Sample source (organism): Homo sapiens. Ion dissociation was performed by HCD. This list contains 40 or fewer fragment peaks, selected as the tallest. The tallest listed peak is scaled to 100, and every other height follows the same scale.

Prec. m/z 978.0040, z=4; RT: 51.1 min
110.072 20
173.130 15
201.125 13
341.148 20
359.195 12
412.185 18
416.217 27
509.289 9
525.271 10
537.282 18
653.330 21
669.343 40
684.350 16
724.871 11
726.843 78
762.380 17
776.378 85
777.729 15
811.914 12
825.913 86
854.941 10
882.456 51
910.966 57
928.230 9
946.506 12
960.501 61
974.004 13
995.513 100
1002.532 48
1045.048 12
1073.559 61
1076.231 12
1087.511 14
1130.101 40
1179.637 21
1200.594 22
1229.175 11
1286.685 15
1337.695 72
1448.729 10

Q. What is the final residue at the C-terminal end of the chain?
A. Lysine, symbol K.

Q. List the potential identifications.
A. SIAQHFGSGAMLHDVVLGVPENALQPTHPVYNIGPDK
Chance of being right: 99%

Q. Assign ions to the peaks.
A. 995.513 is y18²⁺ | 825.913 is b16²⁺ | 776.378 is b15²⁺ | 726.843 is b14²⁺ | 1337.695 is y12 | 960.501 is b19²⁺ | 1073.559 is b21²⁺ | 910.966 is b18²⁺ | 882.456 is b17²⁺ | 1002.532 is y9 | 1130.101 is y21²⁺ | 416.217 is y4 | 1200.594 is b12 | 1179.637 is y22²⁺ | 653.330 is PENALQ internal | 341.148 is PEN internal | 110.072 is immonium H | 537.282 is b5 | 412.185 is PENA internal | 684.350 is b6 | 173.130 is a2 | 1286.685 is y24²⁺ | 777.729 is b23³⁺ | 1087.511 is b11 | 201.125 is b2 | 359.195 is y3 | 1045.048 is y19²⁺ | 724.871 is y13-NH3²⁺ | 1229.175 is y23²⁺ | 1448.729 is y13-NH3 | 525.271 is PENAL internal | 509.289 is a5

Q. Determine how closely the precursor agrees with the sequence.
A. Theoretical m/z 977.9993; mass error +4.8 ppm.

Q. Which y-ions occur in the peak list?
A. y3, y4, y9, y12, y18, y19, y21, y22, y23 and y24.

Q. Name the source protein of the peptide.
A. Protein farnesyltransferase subunit beta (FNTB, P49356), residues 371 to 407.